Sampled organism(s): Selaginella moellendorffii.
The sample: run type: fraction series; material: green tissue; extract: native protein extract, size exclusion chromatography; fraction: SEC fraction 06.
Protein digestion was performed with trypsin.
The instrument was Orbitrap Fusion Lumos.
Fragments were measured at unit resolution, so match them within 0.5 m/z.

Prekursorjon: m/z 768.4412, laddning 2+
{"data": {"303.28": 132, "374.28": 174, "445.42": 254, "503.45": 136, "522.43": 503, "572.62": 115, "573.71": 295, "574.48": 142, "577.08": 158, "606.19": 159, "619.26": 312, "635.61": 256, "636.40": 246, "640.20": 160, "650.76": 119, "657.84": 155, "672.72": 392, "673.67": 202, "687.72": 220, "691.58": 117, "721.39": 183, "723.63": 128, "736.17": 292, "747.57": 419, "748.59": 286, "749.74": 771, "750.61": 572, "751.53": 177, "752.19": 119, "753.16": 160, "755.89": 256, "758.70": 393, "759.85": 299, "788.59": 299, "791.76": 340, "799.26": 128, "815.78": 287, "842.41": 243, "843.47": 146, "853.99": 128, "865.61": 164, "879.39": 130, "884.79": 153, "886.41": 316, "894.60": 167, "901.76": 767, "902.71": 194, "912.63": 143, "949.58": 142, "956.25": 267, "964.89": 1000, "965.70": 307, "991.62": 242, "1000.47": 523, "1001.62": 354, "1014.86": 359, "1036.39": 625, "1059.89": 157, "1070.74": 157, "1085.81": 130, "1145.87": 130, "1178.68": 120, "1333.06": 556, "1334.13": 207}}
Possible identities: {"[Gln->pyro-Glu]-QLILAILDNQNLGK": "90%"}
PTMs: cyclisation to pyroglutamate on the N-terminus
Molecular formula: C69H118N18O21
Order not fixed by the main ion series: Q1-L4, D8-L12, G13-K14
Identified fragments: 522.43: b5, 635.61: b6, 788.59: y7, 901.76: y8, 902.71: y8 13C, 1014.86: y9, 1085.81: y10, 1333.06: b12, 1334.13: b12 13C